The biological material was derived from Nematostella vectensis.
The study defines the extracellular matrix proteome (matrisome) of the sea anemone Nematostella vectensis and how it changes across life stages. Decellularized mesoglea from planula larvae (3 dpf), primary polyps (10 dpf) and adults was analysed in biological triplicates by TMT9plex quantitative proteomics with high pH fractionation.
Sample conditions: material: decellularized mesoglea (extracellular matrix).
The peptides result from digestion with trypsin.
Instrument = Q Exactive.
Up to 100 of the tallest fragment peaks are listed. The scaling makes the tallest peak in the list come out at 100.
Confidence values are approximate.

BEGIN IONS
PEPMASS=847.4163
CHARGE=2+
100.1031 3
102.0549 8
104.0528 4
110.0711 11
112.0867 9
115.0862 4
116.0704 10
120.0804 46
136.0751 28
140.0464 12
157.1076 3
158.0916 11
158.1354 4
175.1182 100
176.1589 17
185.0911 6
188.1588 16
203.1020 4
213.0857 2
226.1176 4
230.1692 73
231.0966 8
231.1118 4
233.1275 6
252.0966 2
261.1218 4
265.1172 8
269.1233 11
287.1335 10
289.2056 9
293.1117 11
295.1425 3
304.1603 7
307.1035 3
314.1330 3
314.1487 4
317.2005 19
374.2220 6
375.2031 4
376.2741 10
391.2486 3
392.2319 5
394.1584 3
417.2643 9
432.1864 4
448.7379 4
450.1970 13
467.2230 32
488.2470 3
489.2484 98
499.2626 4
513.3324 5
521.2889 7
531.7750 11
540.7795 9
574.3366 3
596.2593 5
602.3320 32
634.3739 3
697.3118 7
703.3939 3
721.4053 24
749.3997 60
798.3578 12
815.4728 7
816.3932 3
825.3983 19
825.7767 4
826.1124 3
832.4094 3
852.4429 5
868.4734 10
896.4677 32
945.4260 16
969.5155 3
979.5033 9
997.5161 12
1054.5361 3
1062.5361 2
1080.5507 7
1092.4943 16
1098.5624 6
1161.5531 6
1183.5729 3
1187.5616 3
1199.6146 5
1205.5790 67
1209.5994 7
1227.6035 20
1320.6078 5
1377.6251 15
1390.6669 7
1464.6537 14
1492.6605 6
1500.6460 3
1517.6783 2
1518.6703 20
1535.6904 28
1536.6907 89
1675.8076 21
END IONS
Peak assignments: imm. E (102.0549), imm. R-17 (112.0867), imm. F (120.0804), imm. Y (136.0751), y1-18 (157.1076), y1-17 (158.0916), y1 (175.1182), int(TT-18) (185.0911), int(TT) (203.1020), int(TE-18) (213.0857), tag ion (230.1692), int(TE) (231.0966), int(EY-28) (265.1172), y2-17 (287.1335), a1 (289.2056), int(EY) (293.1117), int(FF) (295.1425), y2 (304.1603), b1 (317.2005), b2 (374.2220), int(TEY) (394.1584), y3-17 (450.1970), y3 (467.2230), b3 (489.2484), a4 (574.3366), y4 (596.2593), b4 (602.3320), y5 (697.3118), a5 (721.4053), b5 (749.3997), y6 (798.3578), a6 (868.4734), b6 (896.4677), y7 (945.4260), a7 (969.5155), b7-18 (979.5033), b7 (997.5161), b8-18 (1080.5507), y8 (1092.4943), b8 (1098.5624), y9-18 (1187.5616), a9 (1199.6146), y9 (1205.5790), b9-18 (1209.5994), b9 (1227.6035), y10 (1320.6078), y11 (1377.6251), b10 (1390.6669)
Hits: {"[TMT6plex]-SGDLFFTTEYER": "99%"}
PTMs: a TMT 6/10/11-plex tag on the N-terminus | Error: -1.0 ppm | Backbone bonds with an ion: 11 of 11 | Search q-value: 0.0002 | Source protein: Uncharacterized protein (NEMVEDRAFT_v1g31844, A7RK45) | Taxon: Nematostella vectensis | Order not fixed by the main ion series: none